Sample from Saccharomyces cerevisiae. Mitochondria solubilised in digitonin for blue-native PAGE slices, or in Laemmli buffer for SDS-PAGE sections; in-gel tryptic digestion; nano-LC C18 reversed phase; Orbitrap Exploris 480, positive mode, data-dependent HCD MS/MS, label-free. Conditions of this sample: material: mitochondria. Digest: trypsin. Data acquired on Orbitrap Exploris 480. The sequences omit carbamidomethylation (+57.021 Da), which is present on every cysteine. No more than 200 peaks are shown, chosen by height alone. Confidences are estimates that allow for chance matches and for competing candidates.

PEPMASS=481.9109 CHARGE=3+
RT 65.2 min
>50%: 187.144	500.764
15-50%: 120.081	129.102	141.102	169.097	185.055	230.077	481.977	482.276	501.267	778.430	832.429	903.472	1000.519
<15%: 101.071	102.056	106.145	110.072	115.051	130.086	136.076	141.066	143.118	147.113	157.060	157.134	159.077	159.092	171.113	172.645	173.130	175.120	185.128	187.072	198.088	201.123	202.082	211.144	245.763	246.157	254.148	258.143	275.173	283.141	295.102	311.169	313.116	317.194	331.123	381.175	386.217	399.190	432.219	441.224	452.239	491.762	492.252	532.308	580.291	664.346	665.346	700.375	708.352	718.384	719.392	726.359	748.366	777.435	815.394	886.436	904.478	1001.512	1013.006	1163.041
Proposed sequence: NN(deam)TIPANWKEQK
Confidence: 85%
Other contenders: N(deam)NTIPANWKEQK (15%)
Chemical formula: C63H98N18O21 | Monoisotopic mass: 1442.7154 Da | Intensity explained: 55% | Cleavages seen: 10 of 11 | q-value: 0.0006 | Precursor neutral mass: 1442.711 Da | Residues the ladder does not order: K9-E10
Explained peaks (first sequence): 101.07 imm(Q) | 102.06 imm(E) | 129.10 y(1)-H2O | 130.09 y(1)-NH3 | 141.10 internal PA-CO | 147.11 y(1) | 159.09 imm(W) | 169.10 internal PA | 202.08 a(2) | 211.14 internal IP | 230.08 b(2) | 258.14 y(2)-NH3 | 275.17 y(2) | 283.14 internal PAN | 313.12 b(3)-H2O | 331.12 b(3) | 452.24 y(7)^2 | 491.76 y(8)-H2O^2 | 492.25 y(8)-NH3^2 | 500.76 y(8)^2 | 501.27 y(8)^2 M+1 | 532.31 y(4) | 665.35 y(11)^2 | 700.38 y(5)-H2O | 718.38 y(5) | 719.39 y(5) M+1 | 726.36 internal PANWKE | 815.39 y(6)-NH3 | 832.43 y(6) | 886.44 y(7)-NH3 | 903.47 y(7) | 904.48 y(7) M+1 | 1000.52 y(8)